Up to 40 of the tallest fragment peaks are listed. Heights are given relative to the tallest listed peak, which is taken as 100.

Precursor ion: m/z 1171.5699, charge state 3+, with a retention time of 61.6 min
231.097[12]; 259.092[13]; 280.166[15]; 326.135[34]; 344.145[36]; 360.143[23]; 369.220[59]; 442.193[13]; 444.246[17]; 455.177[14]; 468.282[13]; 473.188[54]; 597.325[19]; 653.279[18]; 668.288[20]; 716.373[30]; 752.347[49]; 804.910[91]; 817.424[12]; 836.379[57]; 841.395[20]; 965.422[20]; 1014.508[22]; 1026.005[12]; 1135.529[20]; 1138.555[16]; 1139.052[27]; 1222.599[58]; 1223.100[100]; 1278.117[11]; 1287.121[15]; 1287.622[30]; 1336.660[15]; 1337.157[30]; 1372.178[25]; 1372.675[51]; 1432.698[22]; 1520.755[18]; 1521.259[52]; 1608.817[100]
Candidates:
- [+42.0106]-ATEEPTVAVEPAPEPASADPPPEEKEETKPEAK [fairly confident, 90%]
Modified residues: acetylation on the N-terminus
Formula: C152H238N36O59
Monoisotopic mass: 3511.6730 Da
Mass error: +4.2 ppm
Explained intensity: 77%
Bonds covered: 9 of 32
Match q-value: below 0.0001
Neutral mass: 3511.688 Da
Peak annotations: 231.10 TE internal | 259.09 EE internal | 326.14 b3-H2O | 344.15 b3 | 360.14 TEE internal | 442.19 PASAD internal | 444.25 y4 | 455.18 b4-H2O | 468.28 PTVAV internal | 473.19 b4 | 597.33 PTVAVE internal | 653.28 b6-H2O | 752.35 b7-H2O | 804.91 y14++ | 841.40 b8 | 1138.56 y21++ | 1139.05 y21++ iso1 | 1222.60 y23++ | 1223.10 y23++ iso1 | 1278.12 y24-H2O++ | 1287.12 y24++ | 1287.62 y24++ iso1 | 1336.66 y25++ | 1337.16 y25++ iso1 | 1372.18 y26++ | 1372.68 y26++ iso1 | 1520.76 y29++ | 1521.26 y29++ iso1 | 1608.82 y14

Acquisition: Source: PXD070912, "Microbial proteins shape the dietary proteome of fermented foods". Recorded for this sample: material: tempeh; extract: SDS lysate, S-Trap tryptic peptides. Digestion was done with trypsin. The instrument in this experiment was Orbitrap Exploris 480; ions were fragmented by HCD.